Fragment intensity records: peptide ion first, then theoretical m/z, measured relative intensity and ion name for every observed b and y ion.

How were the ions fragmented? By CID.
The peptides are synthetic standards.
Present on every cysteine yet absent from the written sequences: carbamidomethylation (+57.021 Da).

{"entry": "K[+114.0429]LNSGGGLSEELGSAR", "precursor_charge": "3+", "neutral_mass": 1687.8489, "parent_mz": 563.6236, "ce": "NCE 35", "mz": [175.1190, 246.1561, 252.1505, 316.6718, 333.1881, 356.2292, 381.1931, 390.2096, 421.2299, 424.7090, 464.7460, 470.2722, 481.2511, 503.2936, 509.7618, 529.2673, 538.2725, 557.3042, 593.7886, 610.2993, 614.3256, 632.3362, 650.3306, 667.3207, 671.3471, 678.8413, 722.3574, 723.8628, 728.3686, 757.8759, 761.3788, 841.4526, 848.4108, 928.4847, 1057.5272, 1186.5698], "intensity": [2, 5, 1, 1, 20, 5, 4, 100, 13, 19, 12, 3, 2, 32, 2, 20, 7, 9, 38, 1, 4, 26, 87, 1, 3, 22, 11, 1, 6, 5, 11, 15, 18, 4, 3, 2], "ion": ["y1", "y2", "y5 2+", "y6 2+", "y3", "b2", "y7 2+", "y4", "b8 2+", "y8 2+", "b9 2+", "b3", "y9 2+", "y5", "y10 2+", "b10 2+", "y11 2+", "b4", "b11 2+", "y13 2+", "b5", "y6", "b12 2+", "y14 2+", "b6", "b13 2+", "b14 2+", "y15 2+", "b7", "b15 2+", "y7", "b8", "y8", "b9", "b10", "b11"]}

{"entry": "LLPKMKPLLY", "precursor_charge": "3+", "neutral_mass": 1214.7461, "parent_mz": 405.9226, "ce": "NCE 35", "mz": [182.0812, 226.6652, 227.1754, 382.7224, 495.2963, 517.8434, 551.8383, 808.5114], "intensity": [5, 2, 13, 2, 100, 3, 2, 6], "ion": ["y1", "b4 2+", "b2", "y6 2+", "y8 2+", "b9 2+", "y9 2+", "b7"]}

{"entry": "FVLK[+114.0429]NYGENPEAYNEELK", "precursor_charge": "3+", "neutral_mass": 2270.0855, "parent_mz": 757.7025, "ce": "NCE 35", "mz": [247.1441, 260.1969, 360.2282, 389.2395, 518.2820, 533.2719, 546.7640, 590.2933, 602.3660, 603.7855, 632.3250, 638.8196, 668.3068, 696.8175, 703.3409, 716.4090, 738.8595, 778.3492, 795.3883, 820.3912, 835.3707, 866.4254, 877.4127, 879.4723, 936.4938, 941.9340, 956.4396, 995.4680, 1006.4553, 1012.9816, 1062.5159, 1065.5364, 1092.5208, 1179.5793, 1206.5637], "intensity": [9, 2, 5, 2, 4, 2, 100, 9, 10, 23, 13, 3, 2, 10, 13, 5, 7, 10, 31, 7, 12, 34, 3, 8, 2, 3, 33, 10, 6, 68, 4, 11, 32, 25, 3], "ion": ["b2", "y2", "b3", "y3", "y4", "b8 2+", "y9 2+", "b9 2+", "b4", "y10 2+", "y5", "b10 2+", "y11 2+", "y12 2+", "b11 2+", "b5", "b12 2+", "y13 2+", "y6", "b13 2+", "y14 2+", "y7", "b14 2+", "b6", "b7", "b15 2+", "y15 2+", "y8", "b16 2+", "y16 2+", "y17 2+", "b8", "y9", "b9", "y10"]}

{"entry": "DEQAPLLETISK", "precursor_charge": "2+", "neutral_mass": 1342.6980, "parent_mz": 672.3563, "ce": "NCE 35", "mz": [234.1448, 245.0768, 373.1354, 444.1725, 448.2766, 450.7737, 541.2253, 550.3215, 577.3192, 654.3093, 690.4033, 767.3934, 803.4873, 896.4360, 900.5400, 971.5771, 997.4836, 1099.6357, 1110.5677, 1197.5997], "intensity": [2, 5, 15, 36, 7, 3, 14, 18, 10, 7, 5, 6, 2, 5, 100, 31, 1, 7, 3, 2], "ion": ["y2", "b2", "b3", "b4", "y4", "y8 2+", "b5", "y10 2+", "y5", "b6", "y6", "b7", "y7", "b8", "y8", "y9", "b9", "y10", "b10", "b11"]}

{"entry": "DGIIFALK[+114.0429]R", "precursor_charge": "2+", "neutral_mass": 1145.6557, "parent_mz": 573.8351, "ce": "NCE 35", "mz": [175.1190, 286.1397, 374.7269, 399.2238, 417.2568, 431.2689, 487.8109, 516.3217, 530.3409, 546.2922, 601.3780, 617.3293, 730.4134, 748.4464, 861.5305, 972.5513], "intensity": [4, 28, 2, 24, 24, 11, 6, 16, 28, 21, 43, 11, 11, 100, 35, 9], "ion": ["y1", "b3", "y5 2+", "b4", "y2", "y6 2+", "y7 2+", "y8 2+", "y3", "b5", "y4", "b6", "b7", "y5", "y6", "b8"]}

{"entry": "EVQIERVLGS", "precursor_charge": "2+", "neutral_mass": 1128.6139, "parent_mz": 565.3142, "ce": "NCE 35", "mz": [163.0713, 229.1183, 276.1554, 357.1768, 375.2238, 387.2294, 427.7402, 451.2587, 470.2609, 484.2822, 500.7929, 512.7929, 531.3250, 599.3035, 660.3675, 755.4046, 773.4516, 854.4730, 901.5101, 967.5571, 1024.5786], "intensity": [2, 2, 3, 5, 2, 6, 8, 11, 16, 34, 2, 100, 9, 3, 15, 5, 11, 19, 8, 19, 4], "ion": ["y2", "b2", "y3", "b3", "y4", "y7 2+", "b7 2+", "y8 2+", "b4", "b8 2+", "y9 2+", "b9 2+", "y5", "b5", "y6", "b6", "y7", "b7", "y8", "b8", "b9"]}

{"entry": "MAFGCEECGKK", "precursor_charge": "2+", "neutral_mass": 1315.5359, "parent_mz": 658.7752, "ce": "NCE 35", "mz": [203.0849, 332.2292, 350.1533, 375.6762, 407.1747, 455.6915, 484.2022, 492.2599, 557.7365, 567.2054, 593.2550, 621.3025, 696.2480, 750.3451, 825.2906, 910.3757, 967.3972, 985.3212, 1042.3427, 1114.4656, 1170.4376, 1185.5027], "intensity": [4, 5, 7, 1, 2, 4, 10, 9, 100, 5, 31, 13, 3, 10, 5, 9, 44, 7, 5, 16, 11, 5], "ion": ["b2", "y3", "b3", "y6 2+", "b4", "y7 2+", "y8 2+", "y4", "y9 2+", "b5", "y10 2+", "y5", "b6", "y6", "b7", "y7", "y8", "b8", "b9", "y9", "b10", "y10"]}